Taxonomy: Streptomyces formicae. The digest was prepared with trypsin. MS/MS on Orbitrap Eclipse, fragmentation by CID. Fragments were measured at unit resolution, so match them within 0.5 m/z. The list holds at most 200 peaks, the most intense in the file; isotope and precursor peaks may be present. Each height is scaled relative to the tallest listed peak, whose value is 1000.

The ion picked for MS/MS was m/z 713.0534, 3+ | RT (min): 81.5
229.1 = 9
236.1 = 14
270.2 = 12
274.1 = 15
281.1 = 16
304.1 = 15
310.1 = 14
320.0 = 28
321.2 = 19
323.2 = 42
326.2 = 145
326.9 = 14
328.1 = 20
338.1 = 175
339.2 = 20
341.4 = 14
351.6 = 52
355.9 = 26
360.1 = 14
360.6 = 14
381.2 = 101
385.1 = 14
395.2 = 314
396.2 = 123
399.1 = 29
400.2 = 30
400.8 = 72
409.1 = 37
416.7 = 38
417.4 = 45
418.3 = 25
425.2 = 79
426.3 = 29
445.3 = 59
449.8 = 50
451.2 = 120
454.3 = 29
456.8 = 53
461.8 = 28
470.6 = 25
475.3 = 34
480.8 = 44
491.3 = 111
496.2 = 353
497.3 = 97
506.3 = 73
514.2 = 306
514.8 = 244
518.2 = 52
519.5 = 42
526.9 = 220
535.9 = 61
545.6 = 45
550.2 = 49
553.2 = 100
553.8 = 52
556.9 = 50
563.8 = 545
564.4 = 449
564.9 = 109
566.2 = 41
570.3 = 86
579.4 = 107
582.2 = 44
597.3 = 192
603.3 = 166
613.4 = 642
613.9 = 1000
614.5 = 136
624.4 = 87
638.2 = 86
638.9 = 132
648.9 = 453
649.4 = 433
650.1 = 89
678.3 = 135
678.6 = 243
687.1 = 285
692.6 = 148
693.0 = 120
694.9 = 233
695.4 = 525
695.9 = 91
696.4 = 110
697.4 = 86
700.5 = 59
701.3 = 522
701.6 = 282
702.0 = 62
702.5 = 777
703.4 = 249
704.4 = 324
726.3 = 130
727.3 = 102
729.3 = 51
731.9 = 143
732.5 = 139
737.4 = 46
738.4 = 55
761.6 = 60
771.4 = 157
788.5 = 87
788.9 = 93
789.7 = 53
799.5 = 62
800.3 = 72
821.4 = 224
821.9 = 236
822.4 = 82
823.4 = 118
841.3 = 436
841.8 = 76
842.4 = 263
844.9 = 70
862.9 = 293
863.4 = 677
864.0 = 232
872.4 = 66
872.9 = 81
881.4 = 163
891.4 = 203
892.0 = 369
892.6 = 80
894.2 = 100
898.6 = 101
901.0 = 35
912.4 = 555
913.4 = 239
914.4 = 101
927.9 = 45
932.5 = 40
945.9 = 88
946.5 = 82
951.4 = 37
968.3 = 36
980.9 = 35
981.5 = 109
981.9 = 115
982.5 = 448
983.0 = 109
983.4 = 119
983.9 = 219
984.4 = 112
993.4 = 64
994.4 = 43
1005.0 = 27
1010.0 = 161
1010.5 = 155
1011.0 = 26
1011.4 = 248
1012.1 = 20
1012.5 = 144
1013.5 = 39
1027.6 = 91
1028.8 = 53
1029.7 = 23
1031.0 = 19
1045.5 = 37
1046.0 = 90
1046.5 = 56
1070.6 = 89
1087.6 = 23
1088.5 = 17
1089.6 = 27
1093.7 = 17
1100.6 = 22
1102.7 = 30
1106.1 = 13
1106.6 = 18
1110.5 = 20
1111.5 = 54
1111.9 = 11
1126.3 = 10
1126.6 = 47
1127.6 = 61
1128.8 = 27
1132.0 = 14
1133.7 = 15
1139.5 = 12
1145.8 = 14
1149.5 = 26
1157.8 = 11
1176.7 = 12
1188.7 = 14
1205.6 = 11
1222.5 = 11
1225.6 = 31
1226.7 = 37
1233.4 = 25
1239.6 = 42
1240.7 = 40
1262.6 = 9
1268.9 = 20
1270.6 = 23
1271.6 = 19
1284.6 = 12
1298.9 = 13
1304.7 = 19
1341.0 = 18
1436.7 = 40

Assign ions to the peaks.
y2 +YR (338.1) | y3 +G (395.2) | y4 +T (496.2) | y5 +T (597.3) | y6 +E (726.3) | y7 +D (841.3) | y8 +A (912.4) | y9 +V (1011.4) | y9 2+ (506.3) | y10 +V (1110.5) | y11 +E (1239.6) | b4 (603.3) | b5 +V (702.5) | b6 +P (799.5) | b7 +V (898.6) | b8 +E (1027.6) | b9 +V (1126.6) | b9 2+ (563.8) | b10 2+ +V (613.4) | b11 2+ +A (648.9) | b14 2+ +DET (821.9) | b17 2+ +TGY (982.5) | b15-H2O 2+ (862.9) | y4 13C (497.3) | b5 13C (703.4) | y8 13C (913.4) | b8 13C (1028.8) | y11 13C (1240.7)

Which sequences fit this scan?
(tmtpro)-LAGGVPVEVVADETTGYR (very high)